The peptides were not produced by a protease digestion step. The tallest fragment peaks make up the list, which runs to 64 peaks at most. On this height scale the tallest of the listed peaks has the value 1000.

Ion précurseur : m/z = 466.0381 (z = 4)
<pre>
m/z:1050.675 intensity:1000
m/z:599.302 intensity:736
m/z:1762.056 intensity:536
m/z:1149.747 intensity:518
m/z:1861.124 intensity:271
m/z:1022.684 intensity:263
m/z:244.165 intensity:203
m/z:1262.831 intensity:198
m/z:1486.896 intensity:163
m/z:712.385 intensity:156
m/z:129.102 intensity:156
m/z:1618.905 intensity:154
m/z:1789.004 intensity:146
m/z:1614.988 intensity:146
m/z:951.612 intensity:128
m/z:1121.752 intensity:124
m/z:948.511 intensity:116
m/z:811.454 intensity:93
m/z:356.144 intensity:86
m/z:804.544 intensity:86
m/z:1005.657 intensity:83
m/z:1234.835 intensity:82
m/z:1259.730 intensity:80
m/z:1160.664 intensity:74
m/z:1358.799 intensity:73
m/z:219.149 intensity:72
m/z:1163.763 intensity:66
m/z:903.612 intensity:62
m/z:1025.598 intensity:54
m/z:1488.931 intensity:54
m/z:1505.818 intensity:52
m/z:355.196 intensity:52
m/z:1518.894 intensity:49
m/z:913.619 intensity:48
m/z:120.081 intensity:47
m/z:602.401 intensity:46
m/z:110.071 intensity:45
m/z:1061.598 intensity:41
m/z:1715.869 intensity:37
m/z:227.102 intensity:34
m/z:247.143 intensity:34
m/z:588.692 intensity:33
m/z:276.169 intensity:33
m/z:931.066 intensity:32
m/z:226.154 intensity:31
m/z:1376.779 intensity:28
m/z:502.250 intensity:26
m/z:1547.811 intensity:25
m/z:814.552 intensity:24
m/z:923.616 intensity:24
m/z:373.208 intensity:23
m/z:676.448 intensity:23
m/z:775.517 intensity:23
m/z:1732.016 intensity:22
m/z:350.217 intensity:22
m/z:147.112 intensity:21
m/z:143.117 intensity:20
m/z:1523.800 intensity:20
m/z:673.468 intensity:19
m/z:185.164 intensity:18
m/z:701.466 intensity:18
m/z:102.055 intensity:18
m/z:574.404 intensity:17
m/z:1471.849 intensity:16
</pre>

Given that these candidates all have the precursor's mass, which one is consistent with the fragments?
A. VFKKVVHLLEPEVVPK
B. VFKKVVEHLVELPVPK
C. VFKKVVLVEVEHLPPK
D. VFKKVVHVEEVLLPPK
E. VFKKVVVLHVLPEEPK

Final answer: E, VFKKVVVLHVLPEEPK.

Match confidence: 0.99
Ion assignments: 102.055 [E immonium] | 110.071 [H immonium] | 120.081 [F immonium] | 129.102 [y1-H2O] | 147.112 [y1] | 219.149 [a2] | 226.154 [y2-H2O] | 227.102 [internal PE] | 244.165 [y2] | 247.143 [b2] | 276.169 [internal FK] | 350.217 [internal VLH] | 355.196 [y3-H2O] | 356.144 [internal PEE] | 373.208 [y3] | 502.250 [y4] | 574.404 [a5] | 599.302 [y5] | 602.401 [b5] | 701.466 [b6] | 712.385 [y6] | 811.454 [y7] | 913.619 [b8] | 931.066 [parent++] | 948.511 [y8] | 1022.684 [a9] | 1050.675 [b9] | 1061.598 [y9] | 1121.752 [a10] | 1149.747 [b10] | 1160.664 [y10] | 1234.835 [a11] | 1259.730 [y11] | 1262.831 [b11] | 1358.799 [y12] | 1486.896 [y13] | 1488.931 [b13] | 1614.988 [y14] | 1762.056 [y15] | 1861.124 [parent]
Another precursor seems to contribute: AGLLELKIEKTMKEKE, 4+, precursor 465.77. Ions: 1376.779 [y11] | 1505.818 [y12] | 1618.905 [y13] | 1789.004 [y15]